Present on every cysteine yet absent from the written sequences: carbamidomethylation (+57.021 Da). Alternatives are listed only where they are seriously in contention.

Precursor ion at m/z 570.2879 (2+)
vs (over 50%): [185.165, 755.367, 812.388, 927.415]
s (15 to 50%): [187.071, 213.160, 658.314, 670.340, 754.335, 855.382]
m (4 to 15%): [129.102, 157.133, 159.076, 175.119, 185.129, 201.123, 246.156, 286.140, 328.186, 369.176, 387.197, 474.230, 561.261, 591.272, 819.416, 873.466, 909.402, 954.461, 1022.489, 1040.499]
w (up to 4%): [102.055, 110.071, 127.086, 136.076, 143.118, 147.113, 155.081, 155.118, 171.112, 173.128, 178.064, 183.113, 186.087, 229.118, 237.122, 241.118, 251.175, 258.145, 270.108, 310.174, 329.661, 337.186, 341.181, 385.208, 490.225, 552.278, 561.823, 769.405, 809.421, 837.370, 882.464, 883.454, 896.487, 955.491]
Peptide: VLDGPPSSPDR
ID confidence: 99%
Next best: none
PTMs: none | Molecular formula: C48H78N14O18 | Mass error: -0.5 ppm | Cleavages seen: 9 of 10 | Residues whose order the peaks leave open: P9-D10
Peak assignments:
m/z 175.119: y1
m/z 387.197: y3
m/z 474.230: y4
m/z 561.261: y5
m/z 658.314: y6
m/z 329.661: y6²⁺
m/z 755.367: y7
m/z 812.388: y8
m/z 927.415: y9
m/z 1040.499: y10
m/z 213.160: b2
m/z 328.186: b3
m/z 385.208: b4
m/z 909.402: y9-H2O
m/z 1022.489: y10-H2O
m/z 310.174: b3-H2O
m/z 185.165: a2
m/z 127.086: GP-CO internal
m/z 155.081: GP internal
m/z 201.123: LD-CO internal
m/z 229.118: LD internal
m/z 270.108: DGP internal
m/z 286.140: LDG internal
m/z 369.176: PPSS internal

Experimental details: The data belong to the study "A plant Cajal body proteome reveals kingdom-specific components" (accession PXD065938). Biological source: Nicotiana benthamiana. The enzyme used for digestion was trypsin. Fragments with a clear isotope pattern were recalculated as singly charged ions.